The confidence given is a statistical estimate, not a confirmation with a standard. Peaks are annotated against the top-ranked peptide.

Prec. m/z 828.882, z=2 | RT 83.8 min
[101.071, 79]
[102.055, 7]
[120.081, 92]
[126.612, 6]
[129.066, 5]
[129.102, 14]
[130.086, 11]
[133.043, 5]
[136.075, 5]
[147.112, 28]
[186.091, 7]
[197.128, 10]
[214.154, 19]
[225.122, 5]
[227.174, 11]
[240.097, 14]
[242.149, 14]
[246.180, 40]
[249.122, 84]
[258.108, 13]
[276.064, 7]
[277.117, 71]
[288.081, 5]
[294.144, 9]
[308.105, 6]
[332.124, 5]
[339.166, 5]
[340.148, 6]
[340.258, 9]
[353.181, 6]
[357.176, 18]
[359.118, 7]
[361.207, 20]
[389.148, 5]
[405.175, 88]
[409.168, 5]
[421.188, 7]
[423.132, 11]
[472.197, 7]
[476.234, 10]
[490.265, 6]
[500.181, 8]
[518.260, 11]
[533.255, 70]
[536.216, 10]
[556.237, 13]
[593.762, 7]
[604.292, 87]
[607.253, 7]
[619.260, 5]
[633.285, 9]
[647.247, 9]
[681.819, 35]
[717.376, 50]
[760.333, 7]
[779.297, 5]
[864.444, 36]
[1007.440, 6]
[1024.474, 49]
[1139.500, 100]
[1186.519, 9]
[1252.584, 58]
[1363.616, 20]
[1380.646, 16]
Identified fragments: [(147.11, "y1+ +K"), (246.18, "y2+ +V"), (361.21, "y3+ +D"), (476.23, "y4+ +D"), (533.26, "y5+ +G"), (604.29, "y6+ +A"), (717.38, "y7+ +L"), (864.44, "y8+ +F"), (1024.47, "y9+ +C(+57.02)"), (1139.50, "y10+ +D"), (1252.58, "y11+ +L"), (1380.65, "y12+ +Q"), (277.12, "b2+ +FE"), (405.18, "b3+ +Q"), (518.26, "b4+ +L"), (633.29, "b5+ +D"), (129.10, "y1-H2O+"), (130.09, "y1-NH3+"), (1007.44, "y9-NH3+"), (1363.62, "y12-NH3+"), (681.82, "y12-H2O++"), (249.12, "a2+"), (490.27, "a4+"), (129.07, "internal AG"), (214.15, "internal QL-CO"), (240.10, "internal EQ-H2O"), (242.15, "internal QL"), (258.11, "internal EQ"), (276.06, "internal DC(+57.02)"), (288.08, "internal GDD"), (308.11, "internal C(+57.02)F"), (357.18, "internal QLD"), (359.12, "internal AGDD"), (389.15, "internal LDC(+57.02)"), (421.19, "internal C(+57.02)FL"), (423.13, "internal DC(+57.02)F"), (536.22, "internal LDC(+57.02)F"), (101.07, "imm(Q)"), (102.06, "imm(E)"), (120.08, "imm(F)"), (133.04, "imm(C(cam))")]
Possible peptides:
  FEQLDC(+57.02)FLAGDDVK - 99%
Mods: carbamidomethylation on C6 | Molecular formula: C73H109N17O25S | Bonds covered: 12 of 13 | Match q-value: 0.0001 | Precursor neutral mass: 1655.749 Da

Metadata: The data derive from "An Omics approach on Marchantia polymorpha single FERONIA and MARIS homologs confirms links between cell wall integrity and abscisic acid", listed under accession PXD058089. The sample is from Marchantia polymorpha. Sample conditions: run type: fraction series; material: thallus with rhizoids; pooled conditions: Tak-1, Tak-2, Mpfer-1, Mpmri-1; extract: strong cation exchange fractionation; fraction: SCX fraction 5. Proteins were proteolysed with trypsin. Instrument and fragmentation method: Q Exactive Plus, HCD.